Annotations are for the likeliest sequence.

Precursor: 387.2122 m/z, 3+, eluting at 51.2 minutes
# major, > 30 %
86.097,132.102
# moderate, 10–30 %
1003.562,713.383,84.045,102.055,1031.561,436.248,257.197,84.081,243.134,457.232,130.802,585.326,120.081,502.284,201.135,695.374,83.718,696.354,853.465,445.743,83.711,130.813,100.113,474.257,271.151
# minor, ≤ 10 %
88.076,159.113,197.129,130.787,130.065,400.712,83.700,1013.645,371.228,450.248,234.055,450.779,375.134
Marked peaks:
imm(L/I) 86.097
y1 132.102
b5 713.383
imm(E-H2O) 84.045
imm(E) 102.055
imm(K-NH3) 84.081
y2-H2O 243.134
b3 457.232
b4 585.326
b5-H2O 695.374
b5-NH3 696.354
b2 271.151
b6++ 400.712
b7++ 450.248
Putative peptide: NRWKQSVEL
Probability correct: 0.99
Chemical formula: C51H82N16O15
Calculated mass: 1158.6146 Da
Precursor error: +0.2 ppm
Intensity explained: 52%
Bonds covered: 7 of 8
Protein: Clathrin heavy chain 1 (CLTC, Q00610)
Taxon: Homo sapiens
Precursor neutral mass: 1158.615 Da

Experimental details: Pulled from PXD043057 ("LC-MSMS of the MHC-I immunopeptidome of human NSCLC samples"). The sample was obtained from Homo sapiens. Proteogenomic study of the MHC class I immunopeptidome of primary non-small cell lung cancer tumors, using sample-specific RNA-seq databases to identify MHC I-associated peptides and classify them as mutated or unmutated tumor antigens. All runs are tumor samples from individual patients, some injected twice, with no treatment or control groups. Recorded for this sample: material: lung tumor tissue; clinical group: non-small cell lung carcinoma; extract: MHC class I immunoprecipitation (W6/32), eluted peptides. The spectra come from peptides that were not subjected to protease digestion. Tandem mass spectra were obtained on orbitrap.